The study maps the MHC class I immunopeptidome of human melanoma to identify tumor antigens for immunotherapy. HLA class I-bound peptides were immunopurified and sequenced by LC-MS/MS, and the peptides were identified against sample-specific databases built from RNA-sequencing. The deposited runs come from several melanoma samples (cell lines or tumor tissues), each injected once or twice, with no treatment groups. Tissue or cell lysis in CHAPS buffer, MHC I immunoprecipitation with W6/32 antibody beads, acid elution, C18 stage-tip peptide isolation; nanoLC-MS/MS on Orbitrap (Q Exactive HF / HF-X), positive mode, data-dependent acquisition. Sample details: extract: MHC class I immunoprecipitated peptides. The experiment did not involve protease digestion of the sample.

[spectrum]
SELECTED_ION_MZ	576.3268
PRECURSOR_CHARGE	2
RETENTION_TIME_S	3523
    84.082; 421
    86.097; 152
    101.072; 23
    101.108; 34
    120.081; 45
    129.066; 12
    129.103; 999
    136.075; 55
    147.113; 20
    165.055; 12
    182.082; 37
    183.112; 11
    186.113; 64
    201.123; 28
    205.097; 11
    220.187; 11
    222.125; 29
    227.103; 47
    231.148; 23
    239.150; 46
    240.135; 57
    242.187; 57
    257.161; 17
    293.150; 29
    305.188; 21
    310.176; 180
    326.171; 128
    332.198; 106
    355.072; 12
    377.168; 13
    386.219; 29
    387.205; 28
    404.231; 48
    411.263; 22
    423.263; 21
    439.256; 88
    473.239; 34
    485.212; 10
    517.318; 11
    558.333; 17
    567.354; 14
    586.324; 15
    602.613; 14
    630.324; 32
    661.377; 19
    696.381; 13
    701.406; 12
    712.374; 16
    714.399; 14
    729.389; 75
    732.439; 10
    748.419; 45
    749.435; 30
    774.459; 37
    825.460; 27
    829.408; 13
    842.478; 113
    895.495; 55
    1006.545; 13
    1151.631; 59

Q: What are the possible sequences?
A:
#1 KQFPEVIKY | 99%

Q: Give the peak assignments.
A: 84.082 imm. K-NH3 | 86.097 imm. L/I | 101.072 imm. Q | 101.108 a1 | 120.081 imm. F | 136.075 imm. Y | 182.082 y1 | 239.150 b2-H2O | 240.135 b2-NH3 | 257.161 b2 | 293.150 y2-NH3 | 310.176 y2 | 326.171 internal-PEV | 386.219 b3-H2O | 387.205 b3-NH3 | 404.231 b3 | 423.263 y3 | 439.256 internal-PEVI | 473.239 internal-FPEV | 567.354 internal-PEVIK | 630.324 b5 | 712.374 b6-NH3 | 729.389 b6 | 748.419 y6 | 825.460 b7-NH3 | 842.478 b7 | 895.495 y7

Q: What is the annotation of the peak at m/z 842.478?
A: mz=842.478; ion=b7; description=the first 7 residues (KQFPEVI), charge 1+

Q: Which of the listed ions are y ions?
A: y1, y2, y3, y6 and y7.

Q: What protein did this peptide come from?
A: Bromodomain adjacent to zinc finger domain protein 2A (BAZ2A, Q9UIF9), residues 588 to 596.

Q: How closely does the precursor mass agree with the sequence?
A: A theoretical m/z of 576.3266 puts the error at +0.3 ppm.